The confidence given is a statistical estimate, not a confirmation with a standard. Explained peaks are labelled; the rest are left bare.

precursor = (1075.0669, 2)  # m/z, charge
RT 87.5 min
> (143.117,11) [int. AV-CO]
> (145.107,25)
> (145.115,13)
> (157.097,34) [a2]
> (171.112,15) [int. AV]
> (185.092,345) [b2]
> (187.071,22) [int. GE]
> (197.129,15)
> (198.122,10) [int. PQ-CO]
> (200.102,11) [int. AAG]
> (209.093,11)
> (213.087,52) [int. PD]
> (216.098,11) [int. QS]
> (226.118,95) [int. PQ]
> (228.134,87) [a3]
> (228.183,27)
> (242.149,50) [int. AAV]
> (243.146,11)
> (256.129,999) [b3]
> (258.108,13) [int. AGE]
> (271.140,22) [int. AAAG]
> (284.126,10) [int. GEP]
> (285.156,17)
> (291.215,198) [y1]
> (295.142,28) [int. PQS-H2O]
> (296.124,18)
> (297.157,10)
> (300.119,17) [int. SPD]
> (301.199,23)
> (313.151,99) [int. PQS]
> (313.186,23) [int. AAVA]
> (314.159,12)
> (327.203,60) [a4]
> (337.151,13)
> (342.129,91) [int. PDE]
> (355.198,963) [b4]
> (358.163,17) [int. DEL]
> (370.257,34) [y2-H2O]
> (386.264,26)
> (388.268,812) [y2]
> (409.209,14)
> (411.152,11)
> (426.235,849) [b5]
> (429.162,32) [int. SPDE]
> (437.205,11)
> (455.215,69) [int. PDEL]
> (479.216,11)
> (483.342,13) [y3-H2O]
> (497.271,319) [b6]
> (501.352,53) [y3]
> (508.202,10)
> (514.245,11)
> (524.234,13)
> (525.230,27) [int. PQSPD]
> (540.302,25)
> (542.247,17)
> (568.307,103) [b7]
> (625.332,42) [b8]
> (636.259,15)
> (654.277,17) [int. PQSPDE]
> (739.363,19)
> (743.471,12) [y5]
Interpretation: (+42.01)-AAAVAAAGAGEPQSPDELLPK(+144.10)
Confidence: firm
Formula: C91[13C]3H153N24[15N]O32; Theoretical neutral mass: 2148.1184 Da; Share of listed intensity explained: 94%; Protein: Mitochondrial import receptor subunit TOM22 homolog (TOMM22, Q9NS69); Location: 2-22; Protein's organism: Homo sapiens; Neutral mass: 2148.119 Da; Order taken from the database: A1-A2, A9-D16, E17-L18

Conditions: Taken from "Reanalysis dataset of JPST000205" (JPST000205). Sample organism: Homo sapiens. Quantitative proteomics comparing a metastatic clone of the colorectal cancer cell line HCT116 with its non-metastatic parent clone. Samples were iTRAQ 4-plex labelled (metastatic: 116/117. Conditions of this sample: strain: HCT116; material: cells; health: colorectal cancer; itraq mix: metastatic clone (116, 117) vs non-metastatic parent clone (114, 115). Protease: trypsin. The instrument was LTQ Orbitrap Velos.